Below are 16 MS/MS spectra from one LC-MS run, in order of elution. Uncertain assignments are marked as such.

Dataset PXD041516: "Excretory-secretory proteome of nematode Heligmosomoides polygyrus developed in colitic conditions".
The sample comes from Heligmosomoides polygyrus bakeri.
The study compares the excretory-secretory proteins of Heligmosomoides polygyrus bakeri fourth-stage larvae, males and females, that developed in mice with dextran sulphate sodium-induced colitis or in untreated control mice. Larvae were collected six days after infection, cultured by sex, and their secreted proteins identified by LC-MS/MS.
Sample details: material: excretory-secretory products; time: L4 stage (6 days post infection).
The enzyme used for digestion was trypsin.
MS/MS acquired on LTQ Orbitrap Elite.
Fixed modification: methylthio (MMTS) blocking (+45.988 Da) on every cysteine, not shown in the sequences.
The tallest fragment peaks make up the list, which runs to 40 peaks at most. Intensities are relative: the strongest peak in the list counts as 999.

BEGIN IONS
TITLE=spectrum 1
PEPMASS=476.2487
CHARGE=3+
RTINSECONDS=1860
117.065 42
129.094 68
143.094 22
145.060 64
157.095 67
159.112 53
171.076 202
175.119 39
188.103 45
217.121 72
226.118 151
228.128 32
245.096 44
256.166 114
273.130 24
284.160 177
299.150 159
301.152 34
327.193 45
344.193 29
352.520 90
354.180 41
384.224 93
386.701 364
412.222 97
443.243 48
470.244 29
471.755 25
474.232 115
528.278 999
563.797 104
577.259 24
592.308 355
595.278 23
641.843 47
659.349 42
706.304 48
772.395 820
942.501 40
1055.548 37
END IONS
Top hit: GSVGAP[Oxidation]GIP[Oxidation]GKP[Oxidation]GER
Confidence in the match: 75%
Runners-up: something unlisted 25%
Fragment assignments:
175.119,y1 +R
474.232,y4 +P[Oxidation]GE
659.349,y6 +GK
772.395,y7 +P[Oxidation]
386.701,y7^2
443.243,y8^2 +I
942.501,y9 +G
471.755,y9^2
1055.548,y10 +P[Oxidation]
528.278,y10^2
563.797,y11^2 +A
592.308,y12^2 +G
641.843,y13^2 +V
145.060,b2 +GS
301.152,b4 +VG
226.118,b3-H2O
354.180,b5-H2O
117.065,a2
470.244,p-H2O^3
171.076,internal-P[Oxidation]G
284.160,internal-P[Oxidation]GI
412.222,internal-P[Oxidation]GKP[Oxidation]

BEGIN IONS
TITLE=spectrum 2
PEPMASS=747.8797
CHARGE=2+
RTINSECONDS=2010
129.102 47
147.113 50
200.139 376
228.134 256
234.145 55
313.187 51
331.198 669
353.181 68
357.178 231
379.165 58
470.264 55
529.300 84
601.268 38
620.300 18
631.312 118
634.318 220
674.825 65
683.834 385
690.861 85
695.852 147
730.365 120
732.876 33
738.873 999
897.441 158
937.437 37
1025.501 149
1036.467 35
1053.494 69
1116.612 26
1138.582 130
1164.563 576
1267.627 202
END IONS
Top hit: unknown

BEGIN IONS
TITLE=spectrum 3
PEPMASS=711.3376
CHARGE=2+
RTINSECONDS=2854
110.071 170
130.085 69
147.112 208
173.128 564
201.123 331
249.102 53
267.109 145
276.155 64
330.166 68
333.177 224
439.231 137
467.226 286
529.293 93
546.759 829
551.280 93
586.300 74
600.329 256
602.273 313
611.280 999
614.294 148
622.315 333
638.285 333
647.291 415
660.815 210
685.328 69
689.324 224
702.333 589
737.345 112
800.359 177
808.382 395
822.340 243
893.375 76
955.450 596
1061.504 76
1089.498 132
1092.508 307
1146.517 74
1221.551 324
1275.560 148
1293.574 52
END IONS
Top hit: TVEHFADAPVGEK and a sodium ion in place of a proton (+21.982 Da), position not fixed by the fragments
Confidence in the match: 90%
Fragment assignments:
147.112,y1 +K
276.155,y2 +E
333.177,y3 +G
529.293,y5 +PV
737.345,y7 +D[Cation:Na]A
808.382,y8 +A
955.450,y9 +F
1092.508,y10 +H
546.759,y10^2
1221.551,y11 +E
611.280,y11^2
660.815,y12^2 +V
201.123,b2 +TV
330.166,b3 +E
467.226,b4 +H
614.294,b5 +F
685.328,b6 +A
822.340,b7 +D[Cation:Na]
893.375,b8 +A
1089.498,b10 +PV
1146.517,b11 +G
1275.560,b12 +E
638.285,b12^2
130.085,y1-NH3
602.273,y11-H2O^2
173.128,a2
439.231,a4
586.300,a5
1061.504,a10
702.333,p-H2O^2
267.109,internal-EH
110.071,immonium H

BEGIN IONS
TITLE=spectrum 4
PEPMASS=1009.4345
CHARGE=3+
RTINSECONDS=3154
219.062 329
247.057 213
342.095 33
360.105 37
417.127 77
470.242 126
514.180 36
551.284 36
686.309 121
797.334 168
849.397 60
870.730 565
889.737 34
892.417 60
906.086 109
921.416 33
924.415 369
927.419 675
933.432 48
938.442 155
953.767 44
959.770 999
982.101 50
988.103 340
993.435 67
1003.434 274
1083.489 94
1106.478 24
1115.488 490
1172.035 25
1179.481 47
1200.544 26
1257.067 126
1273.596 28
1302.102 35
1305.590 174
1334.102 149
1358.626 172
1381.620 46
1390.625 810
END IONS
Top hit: CPP[Oxidation]GPP[Oxidation]GLP[Oxidation]GPDGPQGHP[Oxidation]GM[Oxidation]DGRP[Oxidation]GNP[Oxidation]GPR
Confidence in the match: 30%
Runners-up: something unlisted 70%
Fragment assignments:
470.242,y9^2
686.309,y13^2
924.415,y18^2
1115.488,y22^2
1172.035,y23^2 +L
1200.544,y24^2 +G
1257.067,y25^2 +P[Oxidation]
1305.590,y26^2 +P
1334.102,y27^2 +G
889.737,y27^3
1390.625,y28^2 +P[Oxidation]
927.419,y28^3
959.770,y29^3 +P
247.057,b2 +CP
360.105,b3 +P[Oxidation]
417.127,b4 +G
514.180,b5 +P
797.334,b8 +P[Oxidation]GL
1179.481,b12
892.417,y18-CH4SO^2
1083.489,y22-CH4SO^2
1106.478,y22-H2O^2
1273.596,y26-CH4SO^2
1302.102,y27-CH4SO^2
1358.626,y28-CH4SO^2
1381.620,y28-H2O^2
342.095,b3-H2O
219.062,a2
988.103,p-CH4SO^3
1003.434,p-H2O^3
551.284,internal-P[Oxidation]GPP[Oxidation]GL

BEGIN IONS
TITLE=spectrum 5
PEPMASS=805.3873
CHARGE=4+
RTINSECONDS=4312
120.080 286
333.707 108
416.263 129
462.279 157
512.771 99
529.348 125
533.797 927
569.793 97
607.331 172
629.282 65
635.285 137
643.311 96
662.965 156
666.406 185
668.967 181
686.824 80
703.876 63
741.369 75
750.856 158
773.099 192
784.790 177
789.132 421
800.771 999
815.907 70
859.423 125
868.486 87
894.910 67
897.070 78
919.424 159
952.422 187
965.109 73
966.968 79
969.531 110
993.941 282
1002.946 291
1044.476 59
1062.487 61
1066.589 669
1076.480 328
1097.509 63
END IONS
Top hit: KPVHPNDHVNM[Oxidation]SQSSNDTFPTAMHIAVAR with an M+1 precursor
Confidence in the match: 98%
Fragment assignments:
416.263,y4
529.348,y5 +I
666.406,y6 +H
333.707,y6^2
868.486,y8 +AM
969.531,y9 +T
1066.589,y10 +P
533.797,y10^2
607.331,y11^2 +F
815.907,y15^2
859.423,y16^2 +S
966.968,y18^2 +SQ
1097.509,y20^2 +NM[Oxidation]
919.424,y25^3
965.109,y26^3 +H
462.279,b4
512.771,b9^2
569.793,b10^2 +N
643.311,b11^2 +M[Oxidation]
686.824,b12^2 +S
750.856,b13^2 +Q
894.910,b16^2 +SSN
952.422,b17^2 +D
635.285,b17^3
1002.946,b18^2 +T
668.967,b18^3
1076.480,b19^2 +F
897.070,b24^3
993.941,b18-H2O^2
120.080,immonium F

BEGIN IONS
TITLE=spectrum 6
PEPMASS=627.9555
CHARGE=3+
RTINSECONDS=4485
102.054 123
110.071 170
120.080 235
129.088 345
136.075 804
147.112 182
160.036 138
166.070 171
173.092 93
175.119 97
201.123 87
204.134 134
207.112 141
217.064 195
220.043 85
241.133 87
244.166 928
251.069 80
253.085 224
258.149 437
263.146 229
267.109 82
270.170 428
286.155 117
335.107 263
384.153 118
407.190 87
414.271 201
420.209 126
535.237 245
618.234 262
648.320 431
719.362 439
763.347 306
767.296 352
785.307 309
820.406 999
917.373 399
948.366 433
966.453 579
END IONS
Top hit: EHGGSTESYITALDTDGK with an M+1 precursor
Confidence in the match: 99%
Fragment assignments:
147.112,y1 +K
204.134,y2 +G
420.209,y4 +TD
535.237,y5 +D
648.320,y6 +L
719.362,y7 +A
820.406,y8 +T
267.109,b2 +EH
785.307,b8
948.366,b9 +Y
767.296,b8-H2O
384.153,b8-H2O^2
102.054,a1
173.092,internal-TA
110.071,immonium H
136.075,immonium Y

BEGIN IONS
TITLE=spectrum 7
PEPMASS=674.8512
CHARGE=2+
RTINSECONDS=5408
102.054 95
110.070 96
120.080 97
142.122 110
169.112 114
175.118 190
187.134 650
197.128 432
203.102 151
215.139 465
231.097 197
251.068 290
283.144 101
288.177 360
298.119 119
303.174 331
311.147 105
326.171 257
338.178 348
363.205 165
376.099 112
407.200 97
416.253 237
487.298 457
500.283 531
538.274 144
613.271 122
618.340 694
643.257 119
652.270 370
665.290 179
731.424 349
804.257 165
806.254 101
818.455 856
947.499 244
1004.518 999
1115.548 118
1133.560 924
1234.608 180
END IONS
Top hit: LTEGESLMALGAR with an M+1 precursor
Confidence in the match: 99%
Fragment assignments:
175.118,y1 +R
303.174,y3 +GA
487.298,y5 +AL
618.340,y6 +M
731.424,y7 +L
818.455,y8 +S
947.499,y9 +E
1004.518,y10 +G
1133.560,y11 +E
1234.608,y12 +T
215.139,b2 +LT
1115.548,y11-H2O
197.128,b2-H2O
326.171,b3-H2O
203.102,internal-TE-CO
231.097,internal-TE
102.054,immonium E

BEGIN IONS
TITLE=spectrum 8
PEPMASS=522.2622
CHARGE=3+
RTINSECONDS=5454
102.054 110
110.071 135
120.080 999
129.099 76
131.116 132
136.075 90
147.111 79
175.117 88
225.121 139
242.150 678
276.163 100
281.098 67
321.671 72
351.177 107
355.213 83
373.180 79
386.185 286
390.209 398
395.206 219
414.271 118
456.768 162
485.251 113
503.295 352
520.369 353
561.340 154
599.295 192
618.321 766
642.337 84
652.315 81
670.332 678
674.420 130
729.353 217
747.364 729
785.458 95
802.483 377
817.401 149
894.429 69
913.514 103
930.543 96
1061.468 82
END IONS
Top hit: TFHVNAFEDLNTR with an M+1 precursor
Confidence in the match: 90%
Fragment assignments:
175.117,y1 +R
390.209,y3 +NT
503.295,y4 +L
618.321,y5 +D
747.364,y6 +E
894.429,y7 +F
386.185,b3 +TFH
485.251,b4 +V
599.295,b5 +N
670.332,b6 +A
817.401,b7 +F
1061.468,b9 +ED
373.180,y3-NH3
729.353,y6-H2O
652.315,b6-H2O
642.337,a6
351.177,internal-HVN
102.054,immonium E
110.071,immonium H
120.080,immonium F

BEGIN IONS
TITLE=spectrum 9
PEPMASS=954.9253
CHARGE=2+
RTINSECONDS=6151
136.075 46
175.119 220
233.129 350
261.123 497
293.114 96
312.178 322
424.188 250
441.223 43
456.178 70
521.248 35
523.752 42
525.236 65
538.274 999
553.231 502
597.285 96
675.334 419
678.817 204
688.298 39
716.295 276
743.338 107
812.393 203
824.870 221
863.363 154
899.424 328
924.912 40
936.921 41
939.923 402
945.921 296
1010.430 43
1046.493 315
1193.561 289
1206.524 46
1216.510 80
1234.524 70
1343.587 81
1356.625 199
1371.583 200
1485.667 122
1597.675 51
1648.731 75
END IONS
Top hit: [Delta:H(2)C(2)]-SFYEYFFSHHPEHR
Confidence in the match: 90%
Fragment assignments:
175.119,y1 +R
312.178,y2 +H
441.223,y3 +E
538.274,y4 +P
675.334,y5 +H
812.393,y6 +H
899.424,y7 +S
1046.493,y8 +F
523.752,y8^2
1193.561,y9 +F
597.285,y9^2
1356.625,y10 +Y
678.817,y10^2
1485.667,y11 +E
743.338,y11^2
1648.731,y12 +Y
824.870,y12^2
261.123,b2 +[Delta:H(2)C(2)]-SF
424.188,b3 +Y
553.231,b4 +E
716.295,b5 +Y
863.363,b6 +F
1010.430,b7 +F
1234.524,b9 +SH
1371.583,b10 +H
1597.675,b12 +PE
521.248,y4-NH3
1216.510,b9-H2O
233.129,a2
525.236,a4
688.298,a5
1206.524,a9
1343.587,a10
945.921,p-H2O^2
293.114,internal-YE
456.178,internal-YEY
136.075,immonium Y

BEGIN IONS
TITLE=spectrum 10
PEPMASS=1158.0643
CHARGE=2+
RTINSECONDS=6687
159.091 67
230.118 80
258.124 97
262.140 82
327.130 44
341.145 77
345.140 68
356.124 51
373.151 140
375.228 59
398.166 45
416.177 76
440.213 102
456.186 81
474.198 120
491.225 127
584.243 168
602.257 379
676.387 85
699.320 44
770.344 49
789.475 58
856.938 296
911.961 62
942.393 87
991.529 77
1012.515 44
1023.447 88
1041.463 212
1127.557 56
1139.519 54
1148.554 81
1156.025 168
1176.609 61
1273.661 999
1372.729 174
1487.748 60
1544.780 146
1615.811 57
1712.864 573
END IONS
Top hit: WADTQPAGDVPGQSDITSLIDK with an M+1 precursor
Confidence in the match: 99%
Fragment assignments:
262.140,y2 +DK
375.228,y3 +I
676.387,y6 +TSL
789.475,y7 +I
991.529,y9 +SD
1176.609,y11 +GQ
1273.661,y12 +P
1372.729,y13 +V
1487.748,y14 +D
1544.780,y15 +G
1615.811,y16 +A
1712.864,y17 +P
856.938,y17^2
258.124,b2 +WA
373.151,b3 +D
474.198,b4 +T
602.257,b5 +Q
770.344,b7 +PA
942.393,b9 +GD
1041.463,b10 +V
911.961,y18-H2O^2
456.186,b4-H2O
584.243,b5-H2O
1023.447,b10-H2O
1148.554,p-H2O^2
327.130,internal-DTQ-H2O
341.145,internal-PAGD
345.140,internal-DTQ
416.177,internal-ADTQ
440.213,internal-PAGDV
159.091,immonium W

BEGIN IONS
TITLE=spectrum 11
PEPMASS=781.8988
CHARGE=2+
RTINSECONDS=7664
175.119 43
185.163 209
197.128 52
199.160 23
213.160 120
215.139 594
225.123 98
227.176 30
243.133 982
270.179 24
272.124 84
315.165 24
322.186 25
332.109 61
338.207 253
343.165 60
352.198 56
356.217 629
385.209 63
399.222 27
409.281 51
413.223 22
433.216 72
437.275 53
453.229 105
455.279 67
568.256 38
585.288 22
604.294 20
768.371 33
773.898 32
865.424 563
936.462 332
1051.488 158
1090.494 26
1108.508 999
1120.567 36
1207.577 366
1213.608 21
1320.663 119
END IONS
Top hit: Q[Deamidated]ILVGDAPSLDMFR
Confidence in the match: 99%
Fragment assignments:
175.119,y1 +R
322.186,y2 +F
453.229,y3 +M
568.256,y4 +D
768.371,y6 +SL
865.424,y7 +P
433.216,y7^2
936.462,y8 +A
1051.488,y9 +D
1108.508,y10 +G
1207.577,y11 +V
604.294,y11^2
1320.663,y12 +L
243.133,b2 +Q[Deamidated]I
356.217,b3 +L
1090.494,y10-H2O
225.123,b2-H2O
338.207,b3-H2O
437.275,b4-H2O
215.139,a2
185.163,internal-LV-CO
213.160,internal-LV
227.176,internal-IL
270.179,internal-LVG
272.124,internal-VGD
385.209,internal-LVGD

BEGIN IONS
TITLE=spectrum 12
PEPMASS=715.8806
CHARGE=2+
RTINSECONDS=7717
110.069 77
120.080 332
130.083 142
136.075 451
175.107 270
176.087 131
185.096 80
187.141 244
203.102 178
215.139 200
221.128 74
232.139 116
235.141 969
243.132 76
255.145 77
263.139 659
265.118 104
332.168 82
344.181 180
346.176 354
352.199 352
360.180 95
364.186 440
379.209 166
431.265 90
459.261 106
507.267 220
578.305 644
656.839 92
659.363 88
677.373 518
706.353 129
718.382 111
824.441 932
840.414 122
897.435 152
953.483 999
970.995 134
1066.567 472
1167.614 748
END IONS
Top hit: VYTLEFVAQFGR with an M+1 precursor
Confidence in the match: 99%
Fragment assignments:
232.139,y2 +GR
379.209,y3 +F
507.267,y4 +Q
578.305,y5 +A
677.373,y6 +V
824.441,y7 +F
953.483,y8 +E
1066.567,y9 +L
1167.614,y10 +T
263.139,b2 +VY
364.186,b3 +T
656.839,y11-H2O^2
346.176,b3-H2O
459.261,b4-H2O
235.141,a2
215.139,internal-TL
243.132,internal-LE
265.118,internal-YT
344.181,internal-TLE
120.080,immonium F
136.075,immonium Y

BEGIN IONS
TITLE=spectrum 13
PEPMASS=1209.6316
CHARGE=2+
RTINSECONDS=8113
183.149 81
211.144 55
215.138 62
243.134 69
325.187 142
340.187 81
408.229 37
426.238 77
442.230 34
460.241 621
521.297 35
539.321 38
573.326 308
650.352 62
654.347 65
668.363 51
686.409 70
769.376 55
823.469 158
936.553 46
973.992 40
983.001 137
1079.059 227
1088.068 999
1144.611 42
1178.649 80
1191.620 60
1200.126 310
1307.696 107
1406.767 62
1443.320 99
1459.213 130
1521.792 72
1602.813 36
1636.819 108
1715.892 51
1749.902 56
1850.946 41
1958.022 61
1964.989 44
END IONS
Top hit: ELPINTLDDVENQIHILPSEK with an M+1 precursor
Confidence in the match: 99%
Fragment assignments:
460.241,y4
573.326,y5 +L
686.409,y6 +I
823.469,y7 +H
936.553,y8 +I
1178.649,y10 +NQ
1307.696,y11 +E
654.347,y11^2
1406.767,y12 +V
1521.792,y13 +D
1636.819,y14 +D
1749.902,y15 +L
1850.946,y16 +T
1964.989,y17 +N
983.001,y17^2
1088.068,y19^2 +PI
1144.611,y20^2 +L
243.134,b2 +EL
340.187,b3 +P
668.363,b6 +INT
1958.022,b17
442.230,y4-H2O
973.992,y17-H2O^2
1079.059,y19-H2O^2
650.352,b6-H2O
215.138,a2
1200.126,p-H2O^2
183.149,internal-LP-CO
211.144,internal-LP
325.187,internal-PIN
426.238,internal-PINT
539.321,internal-PINTL

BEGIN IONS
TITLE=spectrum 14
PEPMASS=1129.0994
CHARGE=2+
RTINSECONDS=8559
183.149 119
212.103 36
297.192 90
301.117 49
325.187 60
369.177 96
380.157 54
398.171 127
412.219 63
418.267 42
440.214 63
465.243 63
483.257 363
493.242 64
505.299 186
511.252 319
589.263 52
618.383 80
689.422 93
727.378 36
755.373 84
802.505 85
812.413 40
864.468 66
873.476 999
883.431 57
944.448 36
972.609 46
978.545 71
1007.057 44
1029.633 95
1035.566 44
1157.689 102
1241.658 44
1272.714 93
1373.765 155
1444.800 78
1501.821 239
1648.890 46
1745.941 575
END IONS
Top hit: ADGGPIPFGATDQGGILAISSALK with an M+1 precursor
Confidence in the match: 99%
Fragment assignments:
418.267,y4
505.299,y5 +S
618.383,y6 +I
689.422,y7 +A
802.505,y8 +L
972.609,y10 +GI
1029.633,y11 +G
1157.689,y12 +Q
1272.714,y13 +D
1373.765,y14 +T
1444.800,y15 +A
1501.821,y16 +G
1648.890,y17 +F
1745.941,y18 +P
873.476,y18^2
978.545,y20^2 +PI
1007.057,y21^2 +G
1035.566,y22^2 +G
301.117,b4
398.171,b5 +P
511.252,b6 +I
755.373,b8 +PF
883.431,b10 +GA
864.468,y18-H2O^2
380.157,b5-H2O
493.242,b6-H2O
483.257,a6
727.378,a8
212.103,internal-GGP
325.187,internal-GGPI
589.263,internal-PFGATD

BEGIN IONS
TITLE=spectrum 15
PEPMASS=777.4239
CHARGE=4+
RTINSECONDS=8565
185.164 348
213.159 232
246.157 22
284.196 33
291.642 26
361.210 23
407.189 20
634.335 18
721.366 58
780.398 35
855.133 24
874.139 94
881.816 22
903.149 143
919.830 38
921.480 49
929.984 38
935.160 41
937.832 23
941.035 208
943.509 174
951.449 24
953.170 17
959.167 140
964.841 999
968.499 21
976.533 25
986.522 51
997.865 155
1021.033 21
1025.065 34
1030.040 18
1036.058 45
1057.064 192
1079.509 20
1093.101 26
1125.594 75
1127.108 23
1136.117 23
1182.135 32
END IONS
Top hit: IVANSGSILHPWATRPAEAVLSLSM[Oxidation]QLAR with an M+2 precursor
Confidence in the match: 99%
Fragment assignments:
246.157,y2 +AR
634.335,y5 +M[Oxidation]QL
721.366,y6 +S
921.480,y8 +SL
1057.064,y19^2
1125.594,y20^2 +H
1182.135,y21^2 +L
855.133,y23^3 +SI
874.139,y24^3 +G
903.149,y25^3 +S
964.841,y27^3 +AN
997.865,y28^3 +V
213.159,b2 +IV
284.196,b3 +A
986.522,b19^2
1036.058,b20^2 +V
1136.117,b22^2 +LS
1025.065,y19-CH4SO^2
1127.108,b22-H2O^2
185.164,a2

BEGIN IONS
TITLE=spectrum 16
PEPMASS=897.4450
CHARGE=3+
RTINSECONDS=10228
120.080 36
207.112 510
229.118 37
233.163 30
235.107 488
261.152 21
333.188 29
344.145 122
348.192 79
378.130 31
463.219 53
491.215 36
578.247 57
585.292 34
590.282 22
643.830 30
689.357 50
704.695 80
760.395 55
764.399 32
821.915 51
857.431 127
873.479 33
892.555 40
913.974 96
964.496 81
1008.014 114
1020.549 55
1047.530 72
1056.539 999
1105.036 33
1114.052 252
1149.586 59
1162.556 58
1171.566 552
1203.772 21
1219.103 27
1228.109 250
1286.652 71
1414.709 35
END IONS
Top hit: SFIDDPSTLADLQHEFLANLEASR with an M+1 precursor
Confidence in the match: 99%
Fragment assignments:
333.188,y3 +ASR
689.357,y6 +NLE
760.395,y7 +A
873.479,y8 +L
1020.549,y9 +F
1149.586,y10 +E
1286.652,y11 +H
643.830,y11^2
1414.709,y12 +Q
764.399,y13^2 +L
821.915,y14^2 +D
857.431,y15^2 +A
913.974,y16^2 +L
964.496,y17^2 +T
1008.014,y18^2 +S
1056.539,y19^2 +P
1114.052,y20^2 +D
1171.566,y21^2 +D
1228.109,y22^2 +I
235.107,b2 +SF
348.192,b3 +I
463.219,b4 +D
578.247,b5 +D
1047.530,y19-H2O^2
1162.556,y21-H2O^2
1219.103,y22-H2O^2
207.112,a2
229.118,internal-ID
344.145,internal-IDD
491.215,internal-FIDD
585.292,internal-PSTLAD
120.080,immonium F